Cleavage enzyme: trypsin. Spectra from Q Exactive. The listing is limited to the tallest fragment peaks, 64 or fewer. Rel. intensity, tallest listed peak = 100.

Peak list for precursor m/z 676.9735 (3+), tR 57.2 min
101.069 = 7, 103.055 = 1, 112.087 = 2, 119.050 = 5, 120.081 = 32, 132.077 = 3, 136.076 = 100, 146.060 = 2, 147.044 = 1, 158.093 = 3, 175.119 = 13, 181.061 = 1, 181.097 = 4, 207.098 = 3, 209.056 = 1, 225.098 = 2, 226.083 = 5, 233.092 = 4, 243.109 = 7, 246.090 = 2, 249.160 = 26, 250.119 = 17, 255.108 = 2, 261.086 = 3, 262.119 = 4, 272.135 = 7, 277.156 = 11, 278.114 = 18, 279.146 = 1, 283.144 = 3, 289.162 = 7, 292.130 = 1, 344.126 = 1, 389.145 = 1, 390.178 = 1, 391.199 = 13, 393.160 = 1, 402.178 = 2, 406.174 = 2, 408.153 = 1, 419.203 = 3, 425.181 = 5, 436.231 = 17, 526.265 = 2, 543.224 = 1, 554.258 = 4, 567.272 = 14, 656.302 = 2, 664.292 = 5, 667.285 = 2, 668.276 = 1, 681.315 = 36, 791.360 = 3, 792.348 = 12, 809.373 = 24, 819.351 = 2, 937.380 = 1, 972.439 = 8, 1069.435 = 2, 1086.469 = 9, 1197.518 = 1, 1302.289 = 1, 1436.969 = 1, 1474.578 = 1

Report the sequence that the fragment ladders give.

The precursor appears at m/z 676.9735 with charge 3+; its neutral mass is 2027.899 Da.

Here is the y series, read from the C-terminus and starting from water plus a proton (19.018):
y1 175.119: +156.101 = R
y2 289.162: +114.043 = N
y3 436.231: +147.069 = F
y4 567.272: +131.041 = M
y5 681.315: +114.043 = N
y6 809.373: +128.058 = Q
y7 972.439: +163.066 = Y
Delta mass, final y ion to intact peptide (MH+): 1056.47 = a stretch of undetermined residues

b-ion ladder, read starting at the N-terminus, from a single proton (1.007):
b2 277.156: +276.149 = tentatively L/I + Y, order unknown
b3 391.199: +114.043 = N
b4 554.258: +163.059 = Y

Across the two ladders, b 554.258 to the complement of y 972.439: 503.22 = a stretch of undetermined residues

What the steps support is [276.149 Da]NY[503.22 Da]YQNMFNR; they leave the rest open.

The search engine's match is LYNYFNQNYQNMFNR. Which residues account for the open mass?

- LY: calculated 276.147, observed 276.149
- FNQN: calculated 503.213, observed 503.22
Its calculated mass is 2027.895 Da, and the precursor gives 2027.899.

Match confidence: confident, 99%
Fragment assignments: [(136.08, "Y immonium"), (681.32, "y5"), (120.08, "F immonium"), (249.16, "a2"), (809.37, "y6"), (278.11, "internal YN"), (250.12, "internal YN-CO"), (436.23, "y3"), (567.27, "y4"), (391.20, "b3"), (175.12, "y1"), (792.35, "y6-NH3"), (277.16, "b2"), (972.44, "y7"), (289.16, "y2"), (101.07, "Q immonium"), (243.11, "internal NQ"), (272.14, "y2-NH3"), (664.29, "y5-NH3"), (425.18, "internal NYF"), (262.12, "internal FN"), (554.26, "b4"), (419.20, "y3-NH3"), (158.09, "y1-NH3"), (112.09, "R-NH3 immonium"), (526.27, "a4"), (406.17, "internal QNY"), (246.09, "internal NM"), (1197.52, "y9-NH3"), (393.16, "internal NMF"), (292.13, "internal YQ"), (390.18, "internal FNQ")]